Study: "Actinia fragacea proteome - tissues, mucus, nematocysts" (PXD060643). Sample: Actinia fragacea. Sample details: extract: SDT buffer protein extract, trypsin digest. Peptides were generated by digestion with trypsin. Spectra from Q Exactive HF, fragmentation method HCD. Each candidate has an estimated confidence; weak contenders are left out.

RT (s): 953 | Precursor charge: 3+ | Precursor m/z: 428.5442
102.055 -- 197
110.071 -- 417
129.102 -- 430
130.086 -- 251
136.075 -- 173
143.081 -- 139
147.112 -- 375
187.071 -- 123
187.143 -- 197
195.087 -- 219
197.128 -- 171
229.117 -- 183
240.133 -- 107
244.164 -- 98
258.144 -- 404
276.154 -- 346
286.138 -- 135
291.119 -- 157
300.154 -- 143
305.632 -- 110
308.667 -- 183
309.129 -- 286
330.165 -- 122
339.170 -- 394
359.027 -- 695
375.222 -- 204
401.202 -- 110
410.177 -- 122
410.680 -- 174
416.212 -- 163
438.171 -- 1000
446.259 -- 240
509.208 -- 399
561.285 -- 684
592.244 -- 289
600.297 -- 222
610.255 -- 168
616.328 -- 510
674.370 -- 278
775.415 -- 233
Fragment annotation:
b4+: 438.17
y5+: 561.29
y1-H2O+: 129.10
imm(H): 110.07
y2-H2O+: 258.14
b5+: 509.21
y1+: 147.11
y2+: 276.15
b6-H2O+: 592.24
b3+: 309.13
y6+: 674.37
y1-NH3+: 130.09
y4+: 446.26
y7+: 775.42
b2+: 195.09
y3+: 375.22
imm(E): 102.06
internal LD: 229.12
b8-H2O++: 410.68
b6+: 610.26
b3-H2O+: 291.12
internal LDA: 300.15
internal DAV: 286.14
internal DA: 187.07
a4+: 410.18
internal TLD: 330.17
b6++: 305.63
internal ATLD: 401.20
Matches:
#1 HGNEATLDAVEK	almost certain
Chemical formula: C53H86N16O21
Calculated mass: 1282.6153 Da
Cleavages seen: 10 of 11
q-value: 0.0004
Protein match: Aminopeptidase (LOC116307796, A0A6P8J852)
Protein positions: 751-762